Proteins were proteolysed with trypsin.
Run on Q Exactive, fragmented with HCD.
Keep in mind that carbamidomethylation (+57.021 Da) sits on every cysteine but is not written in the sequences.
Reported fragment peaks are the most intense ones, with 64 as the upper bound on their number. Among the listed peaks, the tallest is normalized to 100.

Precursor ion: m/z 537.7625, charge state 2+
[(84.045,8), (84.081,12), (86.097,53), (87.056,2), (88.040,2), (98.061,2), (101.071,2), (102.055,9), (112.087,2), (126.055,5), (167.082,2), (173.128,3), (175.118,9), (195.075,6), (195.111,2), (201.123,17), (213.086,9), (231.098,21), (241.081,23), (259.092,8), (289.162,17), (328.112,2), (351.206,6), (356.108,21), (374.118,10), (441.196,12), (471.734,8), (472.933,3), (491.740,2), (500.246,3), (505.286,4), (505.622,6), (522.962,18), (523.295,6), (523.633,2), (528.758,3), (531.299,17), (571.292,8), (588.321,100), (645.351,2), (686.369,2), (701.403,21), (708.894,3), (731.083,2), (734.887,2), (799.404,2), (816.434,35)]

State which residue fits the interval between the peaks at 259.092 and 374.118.
The residue matching the gap of 115.026 is aspartate (D), residue mass 115.027.

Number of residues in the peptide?
Length: 8 residues.

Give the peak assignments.
* 175.118 = y1 +R
* 289.162 = y2 +N
* 531.299 = y3 +K[GG]
* 588.321 = y4 +G
* 701.403 = y5 +I
* 351.206 = y5^2
* 816.434 = y6 +D
* 259.092 = b2 +EE
* 374.118 = b3 +D
* 571.292 = y4-NH3
* 799.404 = y6-NH3
* 241.081 = b2-H2O
* 356.108 = b3-H2O
* 102.055 = a1
* 231.098 = a2
* 528.758 = parent-H2O^2
* 84.045 = immonium E-H2O
* 86.097 = immonium L/I
* 87.056 = immonium N
* 88.040 = immonium D
* 112.087 = immonium R-NH3

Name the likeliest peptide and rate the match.
EEDIGK[GG]NR
Conf.: 99%

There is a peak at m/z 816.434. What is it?
m/z 816.434 is y6: the last 6 residues (DIGKNR), charge 1+.

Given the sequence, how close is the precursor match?
Using the theoretical m/z of 537.7624, one obtains an error of +0.3 ppm.